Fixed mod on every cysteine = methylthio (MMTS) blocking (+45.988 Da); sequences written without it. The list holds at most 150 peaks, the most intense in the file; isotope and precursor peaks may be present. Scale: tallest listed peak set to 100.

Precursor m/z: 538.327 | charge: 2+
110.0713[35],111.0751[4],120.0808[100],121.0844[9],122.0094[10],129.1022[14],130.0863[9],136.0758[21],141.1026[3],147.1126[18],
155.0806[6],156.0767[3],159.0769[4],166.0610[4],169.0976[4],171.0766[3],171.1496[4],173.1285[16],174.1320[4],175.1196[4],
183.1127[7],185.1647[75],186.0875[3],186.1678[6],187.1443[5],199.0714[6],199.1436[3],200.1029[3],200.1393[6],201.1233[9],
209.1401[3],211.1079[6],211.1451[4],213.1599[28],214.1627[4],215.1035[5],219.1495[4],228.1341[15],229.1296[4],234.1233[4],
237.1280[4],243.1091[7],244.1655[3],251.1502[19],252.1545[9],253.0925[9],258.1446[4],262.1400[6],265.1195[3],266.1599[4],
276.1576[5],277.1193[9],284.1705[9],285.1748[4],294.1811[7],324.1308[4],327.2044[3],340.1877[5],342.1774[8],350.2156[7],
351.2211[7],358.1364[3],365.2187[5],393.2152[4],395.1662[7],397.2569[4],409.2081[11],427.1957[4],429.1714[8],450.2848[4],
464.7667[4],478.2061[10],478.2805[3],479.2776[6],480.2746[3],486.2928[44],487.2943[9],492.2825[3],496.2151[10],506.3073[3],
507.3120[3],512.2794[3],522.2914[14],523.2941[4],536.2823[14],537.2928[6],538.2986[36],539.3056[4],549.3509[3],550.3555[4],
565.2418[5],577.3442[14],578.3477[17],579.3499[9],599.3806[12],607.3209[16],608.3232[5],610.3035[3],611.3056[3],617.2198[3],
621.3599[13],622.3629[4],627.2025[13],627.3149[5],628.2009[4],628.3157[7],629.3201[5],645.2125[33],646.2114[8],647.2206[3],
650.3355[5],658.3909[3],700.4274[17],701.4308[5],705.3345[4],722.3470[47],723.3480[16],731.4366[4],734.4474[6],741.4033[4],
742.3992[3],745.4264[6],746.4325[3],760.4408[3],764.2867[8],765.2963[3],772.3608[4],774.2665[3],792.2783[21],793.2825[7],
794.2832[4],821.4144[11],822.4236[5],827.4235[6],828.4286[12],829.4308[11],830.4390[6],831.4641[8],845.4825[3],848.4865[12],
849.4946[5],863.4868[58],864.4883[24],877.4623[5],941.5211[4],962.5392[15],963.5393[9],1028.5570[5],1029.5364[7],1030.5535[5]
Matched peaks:
  147.1126 y1
  276.1576 y2
  486.2928 y4
  599.3806 y5
  700.4274 y6
  863.4868 y7
  962.5392 y8
  213.1599 b2
  129.1022 y1-H2O
  130.0863 y1-NH3
  258.1446 y2-H2O
  845.4825 y7-H2O
  185.1647 a2
  340.1877 int PLE
  136.0758 imm Y
  186.1678 a2 isotope
  214.1627 b2 isotope
  487.2943 y4 isotope
  701.4308 y6 isotope
  864.4883 y7 isotope
  963.5393 y8 isotope
Rank 1: LVYTLPLEK
Assignment confidence: very high
Runners-up: none found
Modifications: none
Chemical formula: C52H86N10O14
Calculated monoisotopic mass: 1074.6325 Da
Intensity explained: 27%
Cleavages seen: 7 of 8
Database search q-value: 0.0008
Measured neutral mass: 1074.639 Da
Probable second peptide in the scan: HDAATCFVDAGNAFK (3+), giving b2 253.0925, y2 294.1811, b3 324.1308, y3 365.2187, b4 395.1662, b5 496.2151, y5 536.2823, y6 607.3209, b6 645.2125, y7 722.3470, b7 792.2783, y8 821.4144

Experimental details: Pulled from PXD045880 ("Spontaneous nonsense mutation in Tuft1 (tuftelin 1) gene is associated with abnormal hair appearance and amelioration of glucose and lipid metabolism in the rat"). The sample was taken from Rattus norvegicus. Experimental condition: strain: BXH6 recombinant inbred; material: liver; genotype: Tuft1 nonsense mutant. Proteins were proteolysed with trypsin. The fragmentation method was HCD, and the measurements were made on Orbitrap Exploris 480.